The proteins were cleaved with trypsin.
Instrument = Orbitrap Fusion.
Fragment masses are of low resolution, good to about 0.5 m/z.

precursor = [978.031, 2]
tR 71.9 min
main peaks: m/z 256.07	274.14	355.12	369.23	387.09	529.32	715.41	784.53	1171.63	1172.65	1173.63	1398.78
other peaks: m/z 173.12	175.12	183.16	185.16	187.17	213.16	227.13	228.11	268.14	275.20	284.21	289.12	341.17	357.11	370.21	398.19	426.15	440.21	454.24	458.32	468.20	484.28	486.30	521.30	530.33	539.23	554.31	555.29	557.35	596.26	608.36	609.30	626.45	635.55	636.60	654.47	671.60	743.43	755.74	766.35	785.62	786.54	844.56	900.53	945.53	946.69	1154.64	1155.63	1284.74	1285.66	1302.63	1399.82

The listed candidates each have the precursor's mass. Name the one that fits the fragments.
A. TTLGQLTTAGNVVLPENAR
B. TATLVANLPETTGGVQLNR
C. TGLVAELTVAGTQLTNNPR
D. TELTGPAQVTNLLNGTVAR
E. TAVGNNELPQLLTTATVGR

Candidate B, TATLVANLPETTGGVQLNR. Ion matches (b and y): 3 for A, 16 for B, 3 for C, 4 for D and 6 for E.

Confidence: 99%
Ion assignments: 173.12 b2, 175.12 y1, 256.07 b3-H2O, 274.14 b3, 289.12 y2, 369.23 b4-H2O, 387.09 b4, 458.32 a5, 486.30 b5, 529.32 a6, 530.33 y4, 557.35 b6, 654.47 b7-NH3, 743.43 y7, 784.53 b8, 785.62 b8 isotope, 844.56 y8, 945.53 y9, 1154.64 y11-NH3, 1171.63 y11, 1172.65 y11 isotope, 1284.74 y12, 1398.78 y13, 1399.82 y13 isotope